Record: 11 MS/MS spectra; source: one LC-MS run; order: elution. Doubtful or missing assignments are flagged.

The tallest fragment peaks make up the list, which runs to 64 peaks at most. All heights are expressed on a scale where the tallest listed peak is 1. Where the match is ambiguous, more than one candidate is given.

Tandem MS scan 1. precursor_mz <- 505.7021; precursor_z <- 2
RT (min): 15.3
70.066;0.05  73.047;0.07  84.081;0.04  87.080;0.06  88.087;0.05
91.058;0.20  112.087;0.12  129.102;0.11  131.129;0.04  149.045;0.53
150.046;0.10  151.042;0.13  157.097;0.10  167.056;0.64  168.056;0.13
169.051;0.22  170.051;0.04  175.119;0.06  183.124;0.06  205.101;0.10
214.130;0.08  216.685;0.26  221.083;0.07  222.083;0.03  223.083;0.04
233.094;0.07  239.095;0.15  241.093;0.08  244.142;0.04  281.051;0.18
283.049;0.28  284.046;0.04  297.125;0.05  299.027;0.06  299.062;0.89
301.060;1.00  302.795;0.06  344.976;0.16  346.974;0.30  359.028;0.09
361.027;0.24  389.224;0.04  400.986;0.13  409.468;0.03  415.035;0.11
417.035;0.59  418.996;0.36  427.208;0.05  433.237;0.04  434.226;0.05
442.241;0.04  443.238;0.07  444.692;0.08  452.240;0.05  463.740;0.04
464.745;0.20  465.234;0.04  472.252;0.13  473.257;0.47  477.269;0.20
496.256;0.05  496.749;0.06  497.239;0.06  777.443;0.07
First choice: not identified
Measured neutral mass: 1009.390 Da

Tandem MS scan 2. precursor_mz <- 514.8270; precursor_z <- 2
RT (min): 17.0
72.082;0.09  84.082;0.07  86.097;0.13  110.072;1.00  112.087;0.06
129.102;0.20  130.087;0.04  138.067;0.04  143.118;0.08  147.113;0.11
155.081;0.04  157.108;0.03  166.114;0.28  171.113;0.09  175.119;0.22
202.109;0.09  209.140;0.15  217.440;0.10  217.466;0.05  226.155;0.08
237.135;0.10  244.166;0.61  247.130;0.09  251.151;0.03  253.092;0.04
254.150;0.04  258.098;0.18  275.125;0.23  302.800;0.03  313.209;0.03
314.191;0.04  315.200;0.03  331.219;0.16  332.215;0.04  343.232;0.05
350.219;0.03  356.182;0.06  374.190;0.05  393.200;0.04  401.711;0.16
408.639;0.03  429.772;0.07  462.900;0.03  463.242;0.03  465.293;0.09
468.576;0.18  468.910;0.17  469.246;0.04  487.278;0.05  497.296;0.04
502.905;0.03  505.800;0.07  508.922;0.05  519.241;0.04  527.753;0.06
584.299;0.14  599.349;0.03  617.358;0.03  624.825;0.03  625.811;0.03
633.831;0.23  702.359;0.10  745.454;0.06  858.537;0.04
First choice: VAIKDKQVK
Reliability: strong, 85%
Other possibilities: none found
Chemical formula: C46H85N13O13
Mass error: +0.5 ppm
Share of listed intensity explained: 17%
Measured neutral mass: 1027.639 Da
Assigned peaks: 129.102 is y1-H2O, 86.097 is immonium L/I, 147.113 is y1, 72.082 is immonium V, 171.113 is b2, 465.293 is y8^2, 143.118 is a2, 84.082 is immonium K-NH3, 429.772 is y7^2, 745.454 is y6, 130.087 is y1-NH3, 858.537 is y7, 617.358 is y5, 599.349 is y5-H2O

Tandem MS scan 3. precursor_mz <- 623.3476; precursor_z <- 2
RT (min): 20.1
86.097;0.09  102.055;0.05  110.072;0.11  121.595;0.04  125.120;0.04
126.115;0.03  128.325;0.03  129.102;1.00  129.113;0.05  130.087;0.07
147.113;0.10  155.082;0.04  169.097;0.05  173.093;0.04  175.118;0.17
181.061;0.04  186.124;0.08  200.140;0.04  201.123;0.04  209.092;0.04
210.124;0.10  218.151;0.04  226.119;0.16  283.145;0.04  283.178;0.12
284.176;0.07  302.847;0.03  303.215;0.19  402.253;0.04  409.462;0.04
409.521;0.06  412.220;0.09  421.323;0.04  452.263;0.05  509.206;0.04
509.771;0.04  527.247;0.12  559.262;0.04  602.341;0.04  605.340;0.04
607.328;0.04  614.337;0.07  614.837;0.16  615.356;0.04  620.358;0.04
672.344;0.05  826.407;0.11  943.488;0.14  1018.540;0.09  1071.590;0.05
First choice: none found
Measured neutral mass: 1244.681 Da

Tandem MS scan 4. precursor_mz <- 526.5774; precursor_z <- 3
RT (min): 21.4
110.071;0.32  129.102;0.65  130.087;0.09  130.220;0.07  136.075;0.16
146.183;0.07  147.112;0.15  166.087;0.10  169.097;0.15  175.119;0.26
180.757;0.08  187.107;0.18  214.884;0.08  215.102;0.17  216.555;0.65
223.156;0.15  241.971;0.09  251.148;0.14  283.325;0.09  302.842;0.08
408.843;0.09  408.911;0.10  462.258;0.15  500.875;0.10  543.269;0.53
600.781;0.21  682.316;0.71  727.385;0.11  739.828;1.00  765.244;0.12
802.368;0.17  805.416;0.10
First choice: VDYDSRDYSSSKR
Reliability: very strong, 98%
Other possibilities: none found
Chemical formula: C65H100N20O26
Mass error: -0.9 ppm
Share of listed intensity explained: 45%
Measured neutral mass: 1576.710 Da
Assigned peaks: 739.828 is y12^2, 682.316 is y11^2, 543.269 is y9^2, 175.119 is y1, 600.781 is y10^2, 187.107 is a2, 215.102 is b2, 136.075 is immonium Y

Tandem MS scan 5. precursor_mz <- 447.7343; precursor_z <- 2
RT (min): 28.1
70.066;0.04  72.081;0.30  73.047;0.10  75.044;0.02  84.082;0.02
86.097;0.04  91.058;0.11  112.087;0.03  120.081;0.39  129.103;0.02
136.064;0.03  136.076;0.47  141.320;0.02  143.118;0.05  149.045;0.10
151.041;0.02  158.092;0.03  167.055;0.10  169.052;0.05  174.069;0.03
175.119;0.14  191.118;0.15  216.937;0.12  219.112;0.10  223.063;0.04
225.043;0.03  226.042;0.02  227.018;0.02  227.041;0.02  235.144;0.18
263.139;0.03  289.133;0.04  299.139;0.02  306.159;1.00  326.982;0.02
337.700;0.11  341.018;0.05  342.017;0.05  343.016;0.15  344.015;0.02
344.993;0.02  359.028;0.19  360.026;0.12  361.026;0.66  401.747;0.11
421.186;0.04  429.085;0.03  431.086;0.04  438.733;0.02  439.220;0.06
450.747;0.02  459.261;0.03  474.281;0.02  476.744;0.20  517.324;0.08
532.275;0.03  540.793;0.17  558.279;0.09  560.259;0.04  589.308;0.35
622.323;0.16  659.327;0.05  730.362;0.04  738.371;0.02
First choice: FAVRDMR
Reliability: weak, 40%
Other possibilities: none found
Measured neutral mass: 893.454 Da
Assigned peaks: 306.159 is y2, 120.081 is immonium F, 589.308 is b5, 72.081 is immonium V, 191.118 is a2, 175.119 is y1, 219.112 is b2, 439.220 is precursor-NH3^2, 659.327 is y5-NH3, 730.362 is y6-NH3, 560.259 is y4-NH3, 289.133 is y2-NH3, 421.186 is y3, 158.092 is y1-NH3, 112.087 is immonium R-NH3, 474.281 is b4, 438.733 is precursor-H2O^2

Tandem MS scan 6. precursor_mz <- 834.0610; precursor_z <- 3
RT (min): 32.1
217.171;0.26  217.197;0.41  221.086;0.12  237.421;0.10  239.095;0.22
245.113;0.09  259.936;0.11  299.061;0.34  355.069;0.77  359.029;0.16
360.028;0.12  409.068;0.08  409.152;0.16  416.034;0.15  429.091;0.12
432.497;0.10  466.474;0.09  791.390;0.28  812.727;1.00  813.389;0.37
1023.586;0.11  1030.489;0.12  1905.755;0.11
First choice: no confident match
Measured neutral mass: 2499.161 Da

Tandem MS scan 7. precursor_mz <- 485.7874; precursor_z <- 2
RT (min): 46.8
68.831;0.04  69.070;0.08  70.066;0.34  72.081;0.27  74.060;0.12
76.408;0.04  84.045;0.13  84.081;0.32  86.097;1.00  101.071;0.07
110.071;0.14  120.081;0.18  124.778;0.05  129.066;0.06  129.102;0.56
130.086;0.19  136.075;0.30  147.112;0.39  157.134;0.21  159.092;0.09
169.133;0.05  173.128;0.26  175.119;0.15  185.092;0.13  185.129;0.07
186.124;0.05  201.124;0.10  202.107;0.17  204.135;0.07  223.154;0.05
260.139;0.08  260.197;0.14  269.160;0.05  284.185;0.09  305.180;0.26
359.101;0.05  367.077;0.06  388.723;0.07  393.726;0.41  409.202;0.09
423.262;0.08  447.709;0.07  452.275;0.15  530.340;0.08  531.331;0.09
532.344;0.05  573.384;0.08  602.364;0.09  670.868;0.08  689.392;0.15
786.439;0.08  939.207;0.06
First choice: ALPSASLVGR
Reliability: moderate, 80%
Other possibilities: none found
Measured neutral mass: 969.560 Da
Assigned peaks: 86.097 is immonium L/I, 393.726 is y8^2, 70.066 is immonium P, 72.081 is immonium V, 157.134 is a2, 175.119 is y1, 689.392 is y7, 602.364 is y6, 531.331 is y5, 786.439 is y8, 185.129 is b2

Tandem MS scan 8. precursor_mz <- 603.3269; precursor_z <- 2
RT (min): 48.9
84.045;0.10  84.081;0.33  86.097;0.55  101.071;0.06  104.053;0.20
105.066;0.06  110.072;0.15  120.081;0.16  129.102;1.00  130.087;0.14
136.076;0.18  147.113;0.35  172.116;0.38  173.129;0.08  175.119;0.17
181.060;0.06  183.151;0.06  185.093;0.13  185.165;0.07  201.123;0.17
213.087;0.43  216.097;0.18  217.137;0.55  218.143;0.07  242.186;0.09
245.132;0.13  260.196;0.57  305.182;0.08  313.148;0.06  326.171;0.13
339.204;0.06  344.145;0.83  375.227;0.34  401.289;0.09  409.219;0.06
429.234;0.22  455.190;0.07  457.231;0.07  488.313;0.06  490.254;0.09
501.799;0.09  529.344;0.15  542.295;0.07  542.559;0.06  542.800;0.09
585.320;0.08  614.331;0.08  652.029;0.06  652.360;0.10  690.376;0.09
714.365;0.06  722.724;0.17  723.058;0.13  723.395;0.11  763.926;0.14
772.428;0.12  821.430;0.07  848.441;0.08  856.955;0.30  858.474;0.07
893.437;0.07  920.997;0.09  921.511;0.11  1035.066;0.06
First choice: no reliable match
Measured neutral mass: 1204.639 Da

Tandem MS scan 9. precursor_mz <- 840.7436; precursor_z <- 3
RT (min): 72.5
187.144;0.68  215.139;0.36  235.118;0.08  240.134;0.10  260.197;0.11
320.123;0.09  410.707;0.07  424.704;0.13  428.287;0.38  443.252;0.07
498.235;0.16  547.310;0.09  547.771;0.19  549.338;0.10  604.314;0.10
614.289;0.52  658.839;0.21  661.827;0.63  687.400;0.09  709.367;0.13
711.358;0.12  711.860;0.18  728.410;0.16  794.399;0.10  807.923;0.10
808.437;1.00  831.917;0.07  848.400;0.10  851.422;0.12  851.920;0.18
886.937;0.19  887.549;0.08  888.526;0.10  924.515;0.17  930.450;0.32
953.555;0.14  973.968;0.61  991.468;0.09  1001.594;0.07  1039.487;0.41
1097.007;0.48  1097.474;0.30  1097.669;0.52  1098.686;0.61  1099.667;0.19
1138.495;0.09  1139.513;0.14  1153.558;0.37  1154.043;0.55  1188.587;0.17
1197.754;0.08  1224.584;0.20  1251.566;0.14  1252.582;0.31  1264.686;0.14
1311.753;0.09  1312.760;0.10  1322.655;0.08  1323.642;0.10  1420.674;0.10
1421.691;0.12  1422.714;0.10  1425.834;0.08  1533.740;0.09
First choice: TIIDMSSANGVDYVIMGMPHRGR
Reliability: strong, 90%
Other possibilities: none found
Chemical formula: C106H174N32O33S3
Mass error: +0.3 ppm
Share of listed intensity explained: 30%
Measured neutral mass: 2519.209 Da
Assigned peaks: 187.144 is a2, 973.968 is y18^2, 1097.007 is y20^2, 1039.487 is y19^2, 1153.558 is y21^2, 215.139 is b2, 930.450 is y17^2, 658.839 is y11^2, 886.937 is y16^2, 851.920 is y15^2+i, 851.422 is y15^2, 794.399 is y14^2, 443.252 is b4

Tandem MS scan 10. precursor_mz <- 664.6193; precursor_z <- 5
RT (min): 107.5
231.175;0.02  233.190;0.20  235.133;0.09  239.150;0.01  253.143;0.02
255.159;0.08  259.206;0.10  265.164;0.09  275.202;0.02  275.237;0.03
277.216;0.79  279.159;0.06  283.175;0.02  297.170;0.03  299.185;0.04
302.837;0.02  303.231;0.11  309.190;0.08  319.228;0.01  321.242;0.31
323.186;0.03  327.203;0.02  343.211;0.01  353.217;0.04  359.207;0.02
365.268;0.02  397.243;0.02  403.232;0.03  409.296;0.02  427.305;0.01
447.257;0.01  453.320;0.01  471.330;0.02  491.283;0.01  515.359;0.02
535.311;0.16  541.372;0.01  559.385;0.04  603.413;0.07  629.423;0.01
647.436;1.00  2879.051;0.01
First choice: none found
Measured neutral mass: 3318.060 Da

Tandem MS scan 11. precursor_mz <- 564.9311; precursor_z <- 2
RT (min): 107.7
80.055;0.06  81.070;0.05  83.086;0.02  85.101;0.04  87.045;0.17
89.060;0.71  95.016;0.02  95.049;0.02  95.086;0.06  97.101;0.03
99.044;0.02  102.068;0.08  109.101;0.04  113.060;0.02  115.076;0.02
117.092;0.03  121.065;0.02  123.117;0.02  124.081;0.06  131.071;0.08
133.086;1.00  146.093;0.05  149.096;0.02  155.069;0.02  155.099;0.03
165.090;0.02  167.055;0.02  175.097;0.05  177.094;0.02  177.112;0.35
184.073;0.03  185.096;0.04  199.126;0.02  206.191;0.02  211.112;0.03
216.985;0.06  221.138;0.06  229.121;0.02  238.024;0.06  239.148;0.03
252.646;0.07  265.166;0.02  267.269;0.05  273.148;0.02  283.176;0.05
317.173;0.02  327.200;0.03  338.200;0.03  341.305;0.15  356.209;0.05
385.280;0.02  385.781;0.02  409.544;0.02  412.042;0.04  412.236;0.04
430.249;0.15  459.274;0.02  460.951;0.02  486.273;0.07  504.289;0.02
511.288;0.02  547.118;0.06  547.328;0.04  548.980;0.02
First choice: no confident match
Measured neutral mass: 1127.848 Da

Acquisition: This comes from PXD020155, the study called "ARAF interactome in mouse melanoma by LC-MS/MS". Sampled organism(s): Mus musculus. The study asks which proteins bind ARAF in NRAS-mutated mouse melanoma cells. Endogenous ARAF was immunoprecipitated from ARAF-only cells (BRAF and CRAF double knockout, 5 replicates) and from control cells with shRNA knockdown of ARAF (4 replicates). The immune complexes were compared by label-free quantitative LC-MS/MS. Sample conditions: strain: NRAS-mutated mouse melanoma cells; material: cultured melanoma cells; medium: HAM F-12 with 10% fetal bovine serum; extract: anti-ARAF immunoprecipitation, on-bead tryptic digest. Digestion: trypsin. These are HCD spectra acquired on Q Exactive HF-X.